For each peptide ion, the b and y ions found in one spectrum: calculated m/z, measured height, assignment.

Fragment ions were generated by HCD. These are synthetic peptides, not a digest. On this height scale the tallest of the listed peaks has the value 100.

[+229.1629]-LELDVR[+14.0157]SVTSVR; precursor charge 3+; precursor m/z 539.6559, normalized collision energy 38
175.119 | 11 (y1)
343.254 | 3 (b1)
459.280 | 100 (y8^2)
462.267 | 3 (y4)
472.297 | 6 (b2)
561.336 | 2 (y5)
573.336 | 1 (y10^2)
585.381 | 2 (b3)
628.874 | 1 (b9^2)
637.857 | 1 (y11^2)
648.367 | 7 (y6)
672.390 | 5 (b10^2)
700.408 | 38 (b4)
721.924 | 2 (b11^2)
799.476 | 1 (b5)

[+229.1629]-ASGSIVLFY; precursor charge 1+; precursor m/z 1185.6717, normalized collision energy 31
301.207 | 8 (b1)
329.150 | 1 (y2)
388.239 | 6 (b2)
445.261 | 6 (b3)
532.293 | 41 (b4)
645.377 | 72 (b5)
744.445 | 100 (b6)
857.529 | 69 (b7)
1004.598 | 23 (b8)

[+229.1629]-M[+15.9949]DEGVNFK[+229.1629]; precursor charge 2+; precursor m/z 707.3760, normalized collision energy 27
376.276 | 68 (y1)
377.206 | 37 (b1)
492.233 | 100 (b2)
523.344 | 40 (y2)
621.275 | 49 (b3)
637.387 | 56 (y3)
678.297 | 8 (b4)
736.456 | 15 (y4)
777.365 | 17 (b5)
793.477 | 56 (y5)
891.408 | 20 (b6)
922.520 | 80 (y6)
1037.547 | 40 (y7)

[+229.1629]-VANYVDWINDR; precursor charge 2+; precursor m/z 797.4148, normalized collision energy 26
175.119 | 40 (y1)
290.146 | 3 (y2)
329.239 | 25 (b1)
400.276 | 12 (b2)
404.189 | 3 (y3)
514.319 | 9 (b3)
517.273 | 2 (y4)
677.382 | 10 (b4)
703.352 | 100 (y5)
776.450 | 15 (b5)
818.379 | 6 (y6)
891.477 | 96 (b6)
917.448 | 4 (y7)
1077.557 | 9 (b7)
1080.511 | 5 (y8)
1190.641 | 9 (b8)
1194.554 | 9 (y9)
1265.591 | 23 (y10)
1304.684 | 2 (b9)
1419.711 | 22 (b10)